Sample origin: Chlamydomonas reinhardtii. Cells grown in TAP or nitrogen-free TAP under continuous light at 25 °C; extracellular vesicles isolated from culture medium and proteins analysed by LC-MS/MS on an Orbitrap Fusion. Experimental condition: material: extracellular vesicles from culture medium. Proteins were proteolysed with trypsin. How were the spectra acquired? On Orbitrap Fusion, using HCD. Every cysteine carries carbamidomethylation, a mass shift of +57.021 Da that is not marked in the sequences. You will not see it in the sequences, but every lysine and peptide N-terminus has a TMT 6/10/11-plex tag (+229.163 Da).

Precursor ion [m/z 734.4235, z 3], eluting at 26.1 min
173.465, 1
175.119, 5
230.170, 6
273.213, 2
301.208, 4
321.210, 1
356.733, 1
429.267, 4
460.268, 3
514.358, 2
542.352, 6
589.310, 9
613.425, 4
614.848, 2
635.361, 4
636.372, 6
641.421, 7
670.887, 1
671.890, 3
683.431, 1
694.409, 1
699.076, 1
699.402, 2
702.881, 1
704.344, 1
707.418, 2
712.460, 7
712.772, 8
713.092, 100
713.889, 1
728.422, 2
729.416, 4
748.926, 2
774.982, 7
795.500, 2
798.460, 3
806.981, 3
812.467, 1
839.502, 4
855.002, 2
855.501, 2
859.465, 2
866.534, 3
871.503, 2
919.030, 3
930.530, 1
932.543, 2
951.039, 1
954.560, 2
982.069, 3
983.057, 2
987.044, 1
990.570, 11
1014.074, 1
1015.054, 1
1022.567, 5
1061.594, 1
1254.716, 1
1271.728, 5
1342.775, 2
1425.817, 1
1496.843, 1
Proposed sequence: AQLVAM[Oxidation]APIKDEWVR
Estimated probability: 0.99
Lower-ranked matches: -
Modified residues: oxidation on M6
Elemental formula: C94[13C]8H167N23[15N]2O26S
Calculated mass: 2200.2444 Da
Mass error: +1.9 ppm
Bond coverage: 12 of 14
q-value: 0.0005
Taxon: Chlamydomonas reinhardtii
Measured neutral mass: 2200.249 Da
Assignments: 175.119 = y1, 230.170 = intact tag, 273.213 = a1, 301.208 = b1, 429.267 = b2, 460.268 = y3, 514.358 = a3, 542.352 = b3, 589.310 = y4, 613.425 = a4, 636.372 = y8²⁺, 641.421 = b4, 671.890 = y9²⁺, 683.431 = internal PIKD, 704.344 = y5, 712.460 = b5, 713.092 = precursor-CH4SO³⁺, 728.422 = precursor-H2O³⁺, 795.500 = b6-CH4SO, 798.460 = b11-NH3²⁺, 806.981 = b11²⁺, 866.534 = b7-CH4SO, 871.503 = b12²⁺, 919.030 = y14-CH4SO²⁺, 930.530 = b7, 951.039 = y14²⁺, 1014.074 = b14²⁺, 1061.594 = y6, 1254.716 = y8-NH3, 1271.728 = y8, 1342.775 = y9, 1425.817 = y10-CH4SO, 1496.843 = y11-CH4SO